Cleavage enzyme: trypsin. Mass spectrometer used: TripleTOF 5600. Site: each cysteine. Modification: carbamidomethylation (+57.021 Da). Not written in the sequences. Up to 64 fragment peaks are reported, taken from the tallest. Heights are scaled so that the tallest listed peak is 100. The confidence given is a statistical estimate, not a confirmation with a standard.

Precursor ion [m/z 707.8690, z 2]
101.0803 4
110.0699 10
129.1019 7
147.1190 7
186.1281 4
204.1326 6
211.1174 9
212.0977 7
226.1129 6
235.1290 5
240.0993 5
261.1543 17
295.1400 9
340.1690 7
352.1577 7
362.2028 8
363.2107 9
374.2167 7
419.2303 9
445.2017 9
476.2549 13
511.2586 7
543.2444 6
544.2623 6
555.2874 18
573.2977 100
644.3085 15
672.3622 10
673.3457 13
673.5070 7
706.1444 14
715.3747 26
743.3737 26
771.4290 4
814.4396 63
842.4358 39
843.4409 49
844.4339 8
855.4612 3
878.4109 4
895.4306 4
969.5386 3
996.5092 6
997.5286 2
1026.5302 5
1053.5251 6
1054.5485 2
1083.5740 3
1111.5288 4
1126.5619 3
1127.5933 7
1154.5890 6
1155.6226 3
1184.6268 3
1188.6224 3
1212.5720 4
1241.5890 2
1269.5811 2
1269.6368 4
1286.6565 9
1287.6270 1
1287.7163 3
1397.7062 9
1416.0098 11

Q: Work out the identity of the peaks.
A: y2 +GK (204.1326), y3 +G (261.1543), y4 +T (362.2028), y5 +G (419.2303), y6 +G (476.2549), y7 +P (573.2977), y8 +V (672.3622), y9 +V (771.4290), b5 (543.2444), b6 +T (644.3085), b7 +V (743.3737), b8 +V (842.4358), b10 +PG (996.5092), b11 +G (1053.5251), b12 +T (1154.5890), y1-H2O (129.1019), y7-H2O (555.2874), y10-NH3 (855.4612), b2-NH3 (211.1174), a7 (715.3747), a8 (814.4396)

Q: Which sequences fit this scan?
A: AREGETVVPGGTGGK
P(correct): 0.99

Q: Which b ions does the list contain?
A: b5, b6, b7, b8, b10, b11 and b12.

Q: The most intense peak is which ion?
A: m/z: 573.2977 | Ion: y7 | Description: the last 7 residues (PGGTGGK), charge 1+

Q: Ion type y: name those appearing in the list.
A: y2, y3, y4, y5, y6, y7, y8 and y9.